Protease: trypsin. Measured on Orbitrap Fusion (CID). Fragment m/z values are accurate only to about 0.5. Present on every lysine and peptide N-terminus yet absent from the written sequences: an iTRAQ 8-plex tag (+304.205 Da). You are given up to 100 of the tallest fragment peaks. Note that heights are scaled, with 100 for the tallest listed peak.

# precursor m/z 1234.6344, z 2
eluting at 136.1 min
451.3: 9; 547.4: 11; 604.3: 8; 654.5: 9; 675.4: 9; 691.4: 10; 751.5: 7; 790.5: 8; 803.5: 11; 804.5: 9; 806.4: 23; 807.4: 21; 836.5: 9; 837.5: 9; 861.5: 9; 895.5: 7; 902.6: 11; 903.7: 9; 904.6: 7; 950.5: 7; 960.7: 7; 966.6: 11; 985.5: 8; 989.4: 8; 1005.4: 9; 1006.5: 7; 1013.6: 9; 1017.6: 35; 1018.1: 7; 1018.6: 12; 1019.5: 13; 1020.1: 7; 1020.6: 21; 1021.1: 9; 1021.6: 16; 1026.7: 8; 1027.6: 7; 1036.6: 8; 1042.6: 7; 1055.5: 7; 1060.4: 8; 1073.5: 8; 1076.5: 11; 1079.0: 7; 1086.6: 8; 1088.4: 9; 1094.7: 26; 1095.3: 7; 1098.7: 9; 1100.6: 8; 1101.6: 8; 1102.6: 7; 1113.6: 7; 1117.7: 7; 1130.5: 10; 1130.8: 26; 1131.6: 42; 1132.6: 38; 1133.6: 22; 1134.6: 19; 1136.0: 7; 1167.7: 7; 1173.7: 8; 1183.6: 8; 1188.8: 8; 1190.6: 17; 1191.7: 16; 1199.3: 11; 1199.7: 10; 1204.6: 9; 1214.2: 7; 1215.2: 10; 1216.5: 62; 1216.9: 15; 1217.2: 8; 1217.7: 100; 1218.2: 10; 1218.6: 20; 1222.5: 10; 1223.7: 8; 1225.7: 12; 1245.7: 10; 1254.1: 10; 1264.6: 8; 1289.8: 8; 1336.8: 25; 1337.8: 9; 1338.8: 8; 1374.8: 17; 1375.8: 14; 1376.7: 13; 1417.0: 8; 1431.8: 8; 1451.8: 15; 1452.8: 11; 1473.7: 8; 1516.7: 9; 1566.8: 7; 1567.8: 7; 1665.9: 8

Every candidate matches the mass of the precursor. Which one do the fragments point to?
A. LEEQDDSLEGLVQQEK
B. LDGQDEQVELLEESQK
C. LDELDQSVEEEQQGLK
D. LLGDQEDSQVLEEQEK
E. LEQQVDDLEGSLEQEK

Selected: E, LEQQVDDLEGSLEQEK. Ion types: b and y; matched: 4 for A, 2 for B, 7 for C, 4 for D and 18 for E.

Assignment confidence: 99%
Labelled peaks: 451.3 y1; 837.5 y4; 950.5 y5; 1094.7 y7; 1336.8 y9; 1451.8 y10; 1566.8 y11; 1665.9 y12; 547.4 b2; 675.4 b3; 803.5 b4; 902.6 b5; 1017.6 b6; 1245.7 b8; 1374.8 b9; 1431.8 b10; 691.4 y3-NH3; 1020.6 y6-NH3; 1217.7 a8; 1225.7 precursor-H2O²⁺; 1337.8 y9 iso1; 1375.8 b9 iso1; 1452.8 y10 iso1; 1567.8 y11 iso1